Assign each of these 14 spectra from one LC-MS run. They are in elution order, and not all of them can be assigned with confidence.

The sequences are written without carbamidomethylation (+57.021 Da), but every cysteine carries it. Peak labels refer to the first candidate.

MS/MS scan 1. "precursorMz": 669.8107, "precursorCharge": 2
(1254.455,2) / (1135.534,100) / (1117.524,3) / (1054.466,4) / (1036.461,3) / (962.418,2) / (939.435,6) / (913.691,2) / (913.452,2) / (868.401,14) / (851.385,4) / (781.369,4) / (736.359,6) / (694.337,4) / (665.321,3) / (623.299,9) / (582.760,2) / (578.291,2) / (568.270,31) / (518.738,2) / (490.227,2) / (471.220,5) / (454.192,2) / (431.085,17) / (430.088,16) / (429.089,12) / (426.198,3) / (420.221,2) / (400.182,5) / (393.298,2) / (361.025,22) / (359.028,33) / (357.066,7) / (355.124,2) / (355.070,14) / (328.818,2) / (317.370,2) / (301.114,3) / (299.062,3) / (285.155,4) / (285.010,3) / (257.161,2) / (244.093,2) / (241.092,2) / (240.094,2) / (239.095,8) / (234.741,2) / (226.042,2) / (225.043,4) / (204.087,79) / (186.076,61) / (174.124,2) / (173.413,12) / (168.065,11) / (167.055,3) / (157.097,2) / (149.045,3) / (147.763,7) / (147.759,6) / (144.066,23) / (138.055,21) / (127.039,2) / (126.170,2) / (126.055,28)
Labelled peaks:
m/z 420.221: y4
m/z 578.291: y6 +SA
m/z 665.321: y7 +S
m/z 736.359: y8 +A
m/z 851.385: y9 +D
m/z 426.198: y9^2
m/z 490.227: y10^2 +Q
m/z 1036.461: y11 +G
m/z 518.738: y11^2
m/z 157.097: b2 +VG
m/z 285.155: b3 +Q
m/z 400.182: b4 +D
m/z 471.220: b5 +A
m/z 962.418: y10-NH3
m/z 454.192: b5-NH3
m/z 257.161: a3
m/z 138.055: ox HexNAc fragment
m/z 144.066: ox HexNAc fragment
m/z 168.065: ox HexNAc-2H2O
m/z 186.076: ox HexNAc-H2O
m/z 204.087: ox HexNAc
m/z 568.270: Y0^2
m/z 1135.534: Y0
m/z 244.093: int(QD)
m/z 301.114: int(GQD)
Top candidate: VGQDASSAGSTR with O-linked sugar of composition HexNAc1 (+203.079 Da); the site is not settled
Conf.: strong

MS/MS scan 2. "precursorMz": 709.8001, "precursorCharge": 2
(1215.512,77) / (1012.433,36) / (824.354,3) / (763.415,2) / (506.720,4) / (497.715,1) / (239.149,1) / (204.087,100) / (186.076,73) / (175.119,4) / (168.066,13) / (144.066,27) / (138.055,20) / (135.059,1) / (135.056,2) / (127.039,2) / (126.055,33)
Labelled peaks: no ion series assigned
Top candidate: unknown

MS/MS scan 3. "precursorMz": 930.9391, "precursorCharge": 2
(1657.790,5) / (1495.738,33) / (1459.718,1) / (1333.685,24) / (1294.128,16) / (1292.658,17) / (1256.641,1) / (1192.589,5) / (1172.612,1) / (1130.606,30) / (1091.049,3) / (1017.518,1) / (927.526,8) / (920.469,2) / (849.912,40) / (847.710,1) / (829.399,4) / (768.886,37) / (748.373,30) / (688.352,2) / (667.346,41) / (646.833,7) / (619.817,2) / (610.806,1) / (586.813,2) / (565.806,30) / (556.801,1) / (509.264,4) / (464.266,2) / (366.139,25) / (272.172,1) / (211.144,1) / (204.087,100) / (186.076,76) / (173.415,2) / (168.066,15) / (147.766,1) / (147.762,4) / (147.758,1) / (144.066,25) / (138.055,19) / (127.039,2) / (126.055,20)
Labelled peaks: no ion series assigned
Top candidate: no reliable match

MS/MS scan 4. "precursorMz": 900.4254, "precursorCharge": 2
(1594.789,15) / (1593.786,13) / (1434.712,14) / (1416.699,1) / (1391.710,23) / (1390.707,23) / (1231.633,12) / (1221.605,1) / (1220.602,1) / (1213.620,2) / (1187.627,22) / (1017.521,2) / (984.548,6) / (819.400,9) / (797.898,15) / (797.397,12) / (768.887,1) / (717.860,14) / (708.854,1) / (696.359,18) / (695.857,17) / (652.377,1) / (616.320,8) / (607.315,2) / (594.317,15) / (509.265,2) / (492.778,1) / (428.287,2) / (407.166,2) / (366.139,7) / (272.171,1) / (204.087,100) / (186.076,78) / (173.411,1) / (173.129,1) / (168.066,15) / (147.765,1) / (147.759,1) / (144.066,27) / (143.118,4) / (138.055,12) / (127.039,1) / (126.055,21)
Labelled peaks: no ion series assigned
Top candidate: not identified

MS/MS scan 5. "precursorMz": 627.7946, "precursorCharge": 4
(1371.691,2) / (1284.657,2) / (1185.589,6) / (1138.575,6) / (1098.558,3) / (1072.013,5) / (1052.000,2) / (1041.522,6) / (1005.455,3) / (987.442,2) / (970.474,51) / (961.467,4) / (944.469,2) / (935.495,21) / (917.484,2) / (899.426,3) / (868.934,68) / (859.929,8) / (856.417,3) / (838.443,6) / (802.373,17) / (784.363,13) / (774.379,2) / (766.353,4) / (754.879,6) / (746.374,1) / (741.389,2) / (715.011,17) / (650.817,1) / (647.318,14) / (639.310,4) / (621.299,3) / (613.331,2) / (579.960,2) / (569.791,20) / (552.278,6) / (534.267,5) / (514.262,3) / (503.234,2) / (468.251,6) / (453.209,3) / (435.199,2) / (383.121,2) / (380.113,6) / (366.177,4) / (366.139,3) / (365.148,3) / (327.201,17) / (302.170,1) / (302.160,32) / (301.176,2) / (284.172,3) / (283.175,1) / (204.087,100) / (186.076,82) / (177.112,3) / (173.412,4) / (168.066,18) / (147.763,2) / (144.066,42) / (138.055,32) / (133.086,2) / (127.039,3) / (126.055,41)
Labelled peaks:
m/z 284.172: y2 +HK
m/z 514.262: y4 +TE
m/z 613.331: y5 +V
m/z 741.389: y7 +GA
m/z 838.443: y8 +P
m/z 935.495: y9 +P
m/z 468.251: y9^2
m/z 1098.558: y10 +Y
m/z 1185.589: y11 +S
m/z 1284.657: y12 +V
m/z 1371.691: y13 +S
m/z 754.879: y14^2 +H
m/z 366.177: b3 +IDH
m/z 453.209: b4 +S
m/z 552.278: b5 +V
m/z 639.310: b6 +S
m/z 802.373: b7 +Y
m/z 899.426: b8 +P
m/z 917.484: y9-H2O
m/z 435.199: b4-H2O
m/z 534.267: b5-H2O
m/z 621.299: b6-H2O
m/z 784.363: b7-H2O
m/z 774.379: a7
m/z 138.055: ox HexNAc fragment
m/z 144.066: ox HexNAc fragment
m/z 168.066: ox HexNAc-2H2O
m/z 186.076: ox HexNAc-H2O
m/z 204.087: ox HexNAc
m/z 366.139: ox HexHexNAc
m/z 647.318: Y1^3
m/z 868.934: Y0^2
m/z 970.474: Y1^2
Top candidate: IDHSVSYPPGAVTEHK with O-linked sugar of composition HexNAc3Hex1 (+771.291 Da); the site is not settled
Conf.: strong

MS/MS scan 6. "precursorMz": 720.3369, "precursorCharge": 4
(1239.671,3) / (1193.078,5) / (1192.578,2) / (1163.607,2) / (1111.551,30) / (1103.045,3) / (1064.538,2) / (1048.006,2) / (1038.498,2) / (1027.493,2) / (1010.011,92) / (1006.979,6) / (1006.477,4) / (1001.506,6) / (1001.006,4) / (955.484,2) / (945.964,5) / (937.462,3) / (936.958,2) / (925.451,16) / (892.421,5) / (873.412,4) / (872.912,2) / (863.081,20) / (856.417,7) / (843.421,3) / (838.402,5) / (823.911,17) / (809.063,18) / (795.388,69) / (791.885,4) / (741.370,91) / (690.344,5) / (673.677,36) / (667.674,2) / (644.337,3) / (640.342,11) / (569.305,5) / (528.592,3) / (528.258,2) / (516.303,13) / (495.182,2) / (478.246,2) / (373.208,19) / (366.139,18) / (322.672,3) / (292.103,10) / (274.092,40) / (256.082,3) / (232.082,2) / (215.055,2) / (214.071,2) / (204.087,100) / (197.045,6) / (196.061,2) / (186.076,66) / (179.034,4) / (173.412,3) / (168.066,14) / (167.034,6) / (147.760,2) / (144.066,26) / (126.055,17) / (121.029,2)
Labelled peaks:
m/z 373.208: y3 +PEK
m/z 644.337: y5 +RD
m/z 322.672: y5^2
m/z 856.417: y7 +PD
m/z 955.484: y8 +V
m/z 478.246: y8^2
m/z 690.344: y12^2
m/z 569.305: b5
m/z 640.342: b6 +A
m/z 1064.538: b10
m/z 1163.607: b11 +V
m/z 823.911: b15^2
m/z 936.958: b17^2 +PE
m/z 838.402: y7-H2O
m/z 144.066: ox HexNAc fragment
m/z 168.066: ox HexNAc-2H2O
m/z 186.076: ox HexNAc-H2O
m/z 204.087: ox HexNAc
m/z 274.092: ox NeuAc-H2O
m/z 292.103: ox NeuAc
m/z 366.139: ox HexHexNAc
m/z 673.677: Y0^3
m/z 741.370: Y1^3
m/z 1010.011: Y0^2
m/z 1111.551: Y1^2
m/z 937.462: b17^2 iso1
Top candidate: RVPSEAPPTEVPDRDPEK + O-linked sugar of composition HexNAc2Hex1NeuAc1 (+859.307 Da) (site open)
Conf.: strong

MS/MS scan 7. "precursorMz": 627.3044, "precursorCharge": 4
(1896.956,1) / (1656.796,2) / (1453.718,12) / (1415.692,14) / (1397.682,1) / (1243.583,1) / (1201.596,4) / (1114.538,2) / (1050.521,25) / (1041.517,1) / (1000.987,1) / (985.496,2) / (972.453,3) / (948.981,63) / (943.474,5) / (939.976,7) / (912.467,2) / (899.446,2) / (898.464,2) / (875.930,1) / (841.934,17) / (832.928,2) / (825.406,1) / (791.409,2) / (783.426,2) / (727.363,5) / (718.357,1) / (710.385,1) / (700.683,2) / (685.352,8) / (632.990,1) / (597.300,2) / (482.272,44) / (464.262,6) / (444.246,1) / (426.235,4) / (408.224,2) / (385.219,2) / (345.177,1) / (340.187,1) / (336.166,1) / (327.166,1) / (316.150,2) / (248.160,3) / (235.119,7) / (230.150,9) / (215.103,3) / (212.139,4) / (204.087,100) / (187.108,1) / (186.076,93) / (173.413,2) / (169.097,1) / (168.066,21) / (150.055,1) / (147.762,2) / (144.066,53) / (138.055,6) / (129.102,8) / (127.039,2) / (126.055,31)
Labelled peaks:
m/z 248.160: y2 +TK
m/z 385.219: y3 +H
m/z 482.272: y4 +P
m/z 597.300: y5 +D
m/z 710.385: y6 +L
m/z 898.464: y8 +ST
m/z 985.496: y9 +S
m/z 1114.538: y10 +E
m/z 1243.583: y11 +E
m/z 1453.718: y13 +PL
m/z 727.363: y13^2
m/z 791.409: y14^2 +K
m/z 841.934: y15^2 +T
m/z 899.446: y16^2 +D
m/z 215.103: b2 +VD
m/z 316.150: b3 +T
m/z 444.246: b4 +K
m/z 783.426: b7 +PLE
m/z 912.467: b8 +E
m/z 1415.692: b13
m/z 825.406: b15^2 +PH
m/z 875.930: b16^2 +T
m/z 129.102: y1-H2O
m/z 230.150: y2-H2O
m/z 464.262: y4-H2O
m/z 718.357: y13-H2O^2
m/z 832.928: y15-H2O^2
m/z 426.235: b4-H2O
m/z 1397.682: b13-H2O
m/z 187.108: a2
m/z 138.055: ox HexNAc fragment
m/z 144.066: ox HexNAc fragment
m/z 168.066: ox HexNAc-2H2O
m/z 186.076: ox HexNAc-H2O
m/z 204.087: ox HexNAc
m/z 632.990: Y0^3
m/z 700.683: Y1^3
m/z 948.981: Y0^2
m/z 1050.521: Y1^2
m/z 1896.956: Y0
m/z 235.119: int(PH)
m/z 327.166: int(DTK-H2O)
m/z 336.166: int(PHT)
m/z 340.187: int(PLE)
m/z 345.177: int(DTK)
Top candidate: VDTKPLEESSTLDPHTK + O-linked sugar of composition HexNAc3 (+609.238 Da) (site open)
Conf.: strong

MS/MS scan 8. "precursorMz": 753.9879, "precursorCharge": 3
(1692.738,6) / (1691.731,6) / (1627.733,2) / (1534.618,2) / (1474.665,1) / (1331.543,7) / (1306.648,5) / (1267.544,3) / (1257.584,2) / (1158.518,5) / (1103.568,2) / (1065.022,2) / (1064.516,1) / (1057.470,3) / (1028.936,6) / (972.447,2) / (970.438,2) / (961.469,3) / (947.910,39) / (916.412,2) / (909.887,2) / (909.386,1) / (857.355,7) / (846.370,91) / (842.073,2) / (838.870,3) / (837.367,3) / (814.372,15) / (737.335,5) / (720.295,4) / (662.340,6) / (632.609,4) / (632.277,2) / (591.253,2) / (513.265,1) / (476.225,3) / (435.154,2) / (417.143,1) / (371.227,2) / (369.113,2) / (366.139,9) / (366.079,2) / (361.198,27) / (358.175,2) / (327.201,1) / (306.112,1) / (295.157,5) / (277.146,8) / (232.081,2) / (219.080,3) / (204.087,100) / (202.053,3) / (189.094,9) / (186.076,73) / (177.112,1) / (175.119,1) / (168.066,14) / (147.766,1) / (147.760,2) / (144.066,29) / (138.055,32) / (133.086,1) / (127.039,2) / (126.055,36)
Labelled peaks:
m/z 175.119: y1 +R
m/z 361.198: y2 +W
m/z 476.225: y3 +D
m/z 591.253: y4 +D
m/z 720.295: y5 +E
m/z 857.355: y6 +H
m/z 970.438: y7 +L
m/z 1057.470: y8 +S
m/z 1158.518: y9 +T
m/z 1257.584: y10 +V
m/z 737.335: y12^2 +SE
m/z 219.080: b2 +AM[+15.9949]
m/z 306.112: b3 +S
m/z 435.154: b4 +E
m/z 972.447: b9
m/z 1331.543: b12 +EDD
m/z 417.143: b4-H2O
m/z 1267.544: b12-CH4SO
m/z 138.055: ox HexNAc fragment
m/z 144.066: ox HexNAc fragment
m/z 168.066: ox HexNAc-2H2O
m/z 186.076: ox HexNAc-H2O
m/z 204.087: ox HexNAc
m/z 366.139: ox HexHexNAc
m/z 632.277: Y1^3
m/z 846.370: Y0^2
m/z 947.910: Y1^2
m/z 1691.731: Y0
m/z 632.609: Y1^3 iso1
m/z 1692.738: Y0 iso1
Top candidate: AM[+15.9949]SEVTSLHEDDWR, carrying O-linked sugar of composition HexNAc2Hex1 (+568.212 Da) at an undetermined site
Conf.: strong

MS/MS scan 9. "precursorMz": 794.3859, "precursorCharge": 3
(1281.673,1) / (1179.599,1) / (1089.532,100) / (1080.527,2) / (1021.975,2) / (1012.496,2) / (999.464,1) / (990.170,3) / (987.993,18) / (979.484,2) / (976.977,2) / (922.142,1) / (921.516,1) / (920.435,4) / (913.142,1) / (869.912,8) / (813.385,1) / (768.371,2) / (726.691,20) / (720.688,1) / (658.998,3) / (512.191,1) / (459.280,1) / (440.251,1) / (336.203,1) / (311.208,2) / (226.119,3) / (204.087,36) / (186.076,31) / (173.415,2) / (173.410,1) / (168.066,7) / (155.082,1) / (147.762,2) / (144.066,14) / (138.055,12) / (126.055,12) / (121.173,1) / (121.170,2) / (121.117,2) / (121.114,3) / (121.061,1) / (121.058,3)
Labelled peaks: no ion series assigned
Top candidate: unassigned

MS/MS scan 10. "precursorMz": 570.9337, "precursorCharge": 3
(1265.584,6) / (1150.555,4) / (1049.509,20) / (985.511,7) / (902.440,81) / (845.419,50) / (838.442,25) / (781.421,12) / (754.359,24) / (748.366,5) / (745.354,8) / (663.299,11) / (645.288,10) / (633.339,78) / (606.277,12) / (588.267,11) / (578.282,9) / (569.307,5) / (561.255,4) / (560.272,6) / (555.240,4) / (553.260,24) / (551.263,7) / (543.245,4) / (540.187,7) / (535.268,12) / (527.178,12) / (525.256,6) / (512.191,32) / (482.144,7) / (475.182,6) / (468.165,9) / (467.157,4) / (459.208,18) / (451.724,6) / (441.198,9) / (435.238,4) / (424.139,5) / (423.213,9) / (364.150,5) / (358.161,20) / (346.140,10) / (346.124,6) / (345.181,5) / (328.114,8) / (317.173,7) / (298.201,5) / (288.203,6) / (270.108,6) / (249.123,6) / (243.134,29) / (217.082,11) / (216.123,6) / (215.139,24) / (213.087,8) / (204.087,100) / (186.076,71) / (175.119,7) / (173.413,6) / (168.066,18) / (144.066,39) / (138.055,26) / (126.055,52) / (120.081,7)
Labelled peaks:
m/z 175.119: y1 +R
m/z 288.203: y2 +I
m/z 435.238: y3 +M[+15.9949]
m/z 633.339: y5 +PT
m/z 317.173: y5^2
m/z 748.366: y6 +D
m/z 845.419: y7 +P
m/z 423.213: y7^2
m/z 902.440: y8 +G
m/z 451.724: y8^2
m/z 1049.509: y9 +F
m/z 525.256: y9^2
m/z 1150.555: y10 +T
m/z 1265.584: y11 +D
m/z 243.134: b2 +LE
m/z 358.161: b3 +D
m/z 459.208: b4 +T
m/z 606.277: b5 +F
m/z 663.299: b6 +G
m/z 781.421: y7-CH4SO
m/z 838.442: y8-CH4SO
m/z 985.511: y9-CH4SO
m/z 441.198: b4-H2O
m/z 588.267: b5-H2O
m/z 645.288: b6-H2O
m/z 215.139: a2
m/z 578.282: a5
m/z 138.055: ox HexNAc fragment
m/z 144.066: ox HexNAc fragment
m/z 168.066: ox HexNAc-2H2O
m/z 186.076: ox HexNAc-H2O
m/z 204.087: ox HexNAc
m/z 754.359: Y0^2
m/z 213.087: int(PD)
m/z 217.082: int(DT)
m/z 249.123: int(TF)
m/z 270.108: int(GPD)
m/z 328.114: int(EDT-H2O)
m/z 346.124: int(EDT)
m/z 346.140: int(DTF-H2O)
m/z 364.150: int(DTF)
m/z 120.081: imm F
Top candidate: LEDTFGPDPTM[+15.9949]IR with O-linked sugar of composition HexNAc1 (+203.079 Da) (unlocalised)
Conf.: strong

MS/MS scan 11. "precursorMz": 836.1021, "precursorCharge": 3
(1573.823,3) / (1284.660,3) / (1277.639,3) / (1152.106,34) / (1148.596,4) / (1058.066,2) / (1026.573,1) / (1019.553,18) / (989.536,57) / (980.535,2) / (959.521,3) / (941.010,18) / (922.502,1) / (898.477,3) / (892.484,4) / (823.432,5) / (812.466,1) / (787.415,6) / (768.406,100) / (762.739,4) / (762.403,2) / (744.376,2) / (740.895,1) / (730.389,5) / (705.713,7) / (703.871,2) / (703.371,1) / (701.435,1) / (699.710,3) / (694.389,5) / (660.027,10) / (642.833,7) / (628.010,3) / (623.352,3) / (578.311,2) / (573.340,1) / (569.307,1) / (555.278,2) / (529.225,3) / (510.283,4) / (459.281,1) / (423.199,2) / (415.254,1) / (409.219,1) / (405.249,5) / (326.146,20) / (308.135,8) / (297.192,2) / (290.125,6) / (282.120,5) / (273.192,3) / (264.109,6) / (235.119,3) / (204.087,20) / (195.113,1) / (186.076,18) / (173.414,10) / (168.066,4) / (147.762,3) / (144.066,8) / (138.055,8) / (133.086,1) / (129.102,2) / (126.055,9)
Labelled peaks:
m/z 409.219: y3 +FSR
m/z 623.352: y5 +LT
m/z 694.389: y6 +A
m/z 823.432: y7 +E
m/z 922.502: y8 +V
m/z 1019.553: y9 +P
m/z 510.283: y9^2
m/z 1148.596: y10 +E
m/z 1277.639: y11 +E
m/z 703.371: y12^2 +K
m/z 1573.823: y14 +PA
m/z 787.415: y14^2
m/z 892.484: y16^2 +PL
m/z 941.010: y17^2 +P
m/z 989.536: y18^2 +P
m/z 660.027: y18^3
m/z 1058.066: y19^2 +H
m/z 705.713: y19^3
m/z 326.146: b3 +STH
m/z 423.199: b4 +P
m/z 730.389: b7 +PPL
m/z 898.477: b9 +PA
m/z 1026.573: b10 +K
m/z 578.311: b11^2 +E
m/z 1284.660: b12 +E
m/z 642.833: b12^2
m/z 740.895: b14^2 +PV
m/z 980.535: y18-H2O^2
m/z 308.135: b3-H2O
m/z 569.307: b11-H2O^2
m/z 138.055: ox HexNAc fragment
m/z 144.066: ox HexNAc fragment
m/z 168.066: ox HexNAc-2H2O
m/z 186.076: ox HexNAc-H2O
m/z 204.087: ox HexNAc
m/z 768.406: Y0^3
m/z 1152.106: Y0^2
m/z 195.113: int(PP)
m/z 235.119: int(HP)
m/z 297.192: int(PAK)
m/z 405.249: int(PPPL)
m/z 555.278: int(PAKEE)
m/z 573.340: int(PPPLPA)
m/z 703.871: y12^2 iso1
Top candidate: STHPPPLPAKEEPVEALTFSR + O-linked sugar of composition HexNAc1 (+203.079 Da) (site open)
Conf.: strong

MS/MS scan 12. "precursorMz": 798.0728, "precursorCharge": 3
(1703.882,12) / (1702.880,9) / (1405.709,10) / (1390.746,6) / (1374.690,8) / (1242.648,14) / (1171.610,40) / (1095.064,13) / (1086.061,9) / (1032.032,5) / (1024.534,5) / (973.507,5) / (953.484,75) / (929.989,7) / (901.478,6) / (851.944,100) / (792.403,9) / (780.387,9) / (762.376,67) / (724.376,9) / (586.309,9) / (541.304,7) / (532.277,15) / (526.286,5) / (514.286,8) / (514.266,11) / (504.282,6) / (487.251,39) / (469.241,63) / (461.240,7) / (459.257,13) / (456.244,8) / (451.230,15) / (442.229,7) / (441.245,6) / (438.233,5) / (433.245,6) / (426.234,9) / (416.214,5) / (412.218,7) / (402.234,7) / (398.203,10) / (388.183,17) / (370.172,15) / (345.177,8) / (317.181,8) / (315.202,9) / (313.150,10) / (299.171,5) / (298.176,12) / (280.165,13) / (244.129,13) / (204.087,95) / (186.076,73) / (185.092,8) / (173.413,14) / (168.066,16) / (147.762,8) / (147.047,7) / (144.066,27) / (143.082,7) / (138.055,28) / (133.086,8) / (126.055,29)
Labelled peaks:
m/z 315.202: y3 +PAK
m/z 402.234: y4 +S
m/z 1171.610: y11
m/z 586.309: y11^2
m/z 1242.648: y12 +A
m/z 1405.709: y13 +Y
m/z 1702.880: y16 +PSI
m/z 851.944: y16^2
m/z 901.478: y17^2 +V
m/z 929.989: y18^2 +G
m/z 973.507: y19^2 +S
m/z 143.082: b2 +AA
m/z 244.129: b3 +T
m/z 388.183: b5 +SG
m/z 487.251: b6 +V
m/z 298.176: y3-NH3
m/z 313.150: b4-H2O
m/z 370.172: b5-H2O
m/z 469.241: b6-H2O
m/z 459.257: a6
m/z 138.055: ox HexNAc fragment
m/z 144.066: ox HexNAc fragment
m/z 168.066: ox HexNAc-2H2O
m/z 186.076: ox HexNAc-H2O
m/z 204.087: ox HexNAc
m/z 1095.064: Y0^2
m/z 185.092: int(PS)
m/z 345.177: int(TSGV)
m/z 461.240: int(PSIY)
m/z 532.277: int(PSIYA)
m/z 1703.882: y16 iso1
Top candidate: AATSGVPSIYAPSTYAHLSPAK plus O-linked sugar of composition HexNAc1 (+203.079 Da), site not determined
Conf.: strong

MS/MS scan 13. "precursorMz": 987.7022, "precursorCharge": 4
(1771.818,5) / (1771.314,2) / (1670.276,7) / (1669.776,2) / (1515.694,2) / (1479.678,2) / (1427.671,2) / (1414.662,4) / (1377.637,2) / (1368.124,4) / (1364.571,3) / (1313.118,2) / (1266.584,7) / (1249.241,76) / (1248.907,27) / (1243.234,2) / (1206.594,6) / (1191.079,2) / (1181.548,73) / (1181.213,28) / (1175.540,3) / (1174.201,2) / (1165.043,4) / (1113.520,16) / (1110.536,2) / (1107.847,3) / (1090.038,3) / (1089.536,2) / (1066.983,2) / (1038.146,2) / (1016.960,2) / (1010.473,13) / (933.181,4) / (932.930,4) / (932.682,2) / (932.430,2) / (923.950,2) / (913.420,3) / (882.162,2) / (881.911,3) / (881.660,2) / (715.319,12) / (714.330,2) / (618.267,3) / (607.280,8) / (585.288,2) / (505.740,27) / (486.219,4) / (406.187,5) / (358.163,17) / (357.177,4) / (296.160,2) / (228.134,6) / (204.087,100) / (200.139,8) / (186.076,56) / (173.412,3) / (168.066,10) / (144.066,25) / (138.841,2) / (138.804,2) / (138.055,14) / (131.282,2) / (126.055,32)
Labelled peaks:
m/z 406.187: y3 +ACR
m/z 618.267: y5 +PD
m/z 715.319: y6 +P
m/z 358.163: y6^2
m/z 913.420: y8 +PT
m/z 1010.473: y9 +P
m/z 505.740: y9^2
m/z 1206.594: y11 +PV
m/z 923.950: y17^2
m/z 1313.118: y23^2
m/z 1377.637: y24^2 +E
m/z 228.134: b2 +NL
m/z 357.177: b3 +E
m/z 486.219: b4 +E
m/z 585.288: b5 +V
m/z 714.330: b6 +E
m/z 1364.571: b11
m/z 1066.983: b18^2
m/z 1165.043: b20^2 +PV
m/z 200.139: a2
m/z 138.055: ox HexNAc fragment
m/z 144.066: ox HexNAc fragment
m/z 168.066: ox HexNAc-2H2O
m/z 186.076: ox HexNAc-H2O
m/z 204.087: ox HexNAc
m/z 1113.520: Y0^3
m/z 1181.213: Y1^3
m/z 1669.776: Y0^2
m/z 1771.314: Y1^2
m/z 296.160: int(PPT)
m/z 1181.548: Y1^3 iso1
m/z 1670.276: Y0^2 iso1
m/z 1771.818: Y1^2 iso1
Top candidate: NLEEVEFCVEDKPGTHFTPVPPTPPDACR with O-linked sugar of composition HexNAc3 (+609.238 Da) (unlocalised)
Conf.: strong

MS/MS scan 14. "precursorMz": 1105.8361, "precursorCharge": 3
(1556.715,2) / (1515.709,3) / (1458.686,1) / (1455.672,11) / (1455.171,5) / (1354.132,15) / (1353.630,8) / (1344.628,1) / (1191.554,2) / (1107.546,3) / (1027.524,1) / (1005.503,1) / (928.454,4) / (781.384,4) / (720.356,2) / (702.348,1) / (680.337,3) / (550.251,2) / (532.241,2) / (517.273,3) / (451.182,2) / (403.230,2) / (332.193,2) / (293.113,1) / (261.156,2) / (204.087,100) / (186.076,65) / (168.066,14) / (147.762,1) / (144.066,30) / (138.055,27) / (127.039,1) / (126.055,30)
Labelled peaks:
m/z 261.156: y2 +NK
m/z 332.193: y3 +A
m/z 403.230: y4 +A
m/z 517.273: y5 +N
m/z 680.337: y6 +Y
m/z 781.384: y7 +T
m/z 928.454: y8 +F
m/z 1027.524: y9 +V
m/z 1458.686: y13
m/z 1515.709: y14 +G
m/z 451.182: b4
m/z 550.251: b5 +V
m/z 720.356: b7 +GL
m/z 1191.554: b11
m/z 532.241: b5-H2O
m/z 702.348: b7-H2O
m/z 138.055: ox HexNAc fragment
m/z 144.066: ox HexNAc fragment
m/z 168.066: ox HexNAc-2H2O
m/z 186.076: ox HexNAc-H2O
m/z 204.087: ox HexNAc
m/z 1455.171: Y1^2
m/z 293.113: int(YE)
m/z 1455.672: Y1^2 iso1
Top candidate: GTYEVGLEDNIGSNTEVFTYNAANK with O-linked sugar of composition HexNAc3 (+609.238 Da) (unlocalised)
Conf.: strong

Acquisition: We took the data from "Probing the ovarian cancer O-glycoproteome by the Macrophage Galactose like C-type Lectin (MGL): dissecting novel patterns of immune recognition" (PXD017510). The sample was sourced from Homo sapiens. The study probes the ovarian cancer O-glycoproteome for Tn-carrying glycopeptides that bind the dendritic cell lectin MGL, using lectin weak affinity chromatography with MGL or VVA on glycoengineered ovarian cancer cells (COSMC knockout SimpleCells) and tumor tissues. These runs are VVA-enriched glycopeptides from total cell lysate or secretome of two ovarian cancer cell lines. Conditions of this sample: strain: OVCAR-3; material: secretome (conditioned culture medium); genotype: COSMC knockout (SimpleCell); medium: RPMI 1640 with 10% fetal calf serum; health: ovarian cancer; extract: VVA lectin weak affinity chromatography Tn-glycopeptide enrichment. The proteins underwent trypsin digestion. Fragment spectra were generated by HCD and measured on Orbitrap Fusion.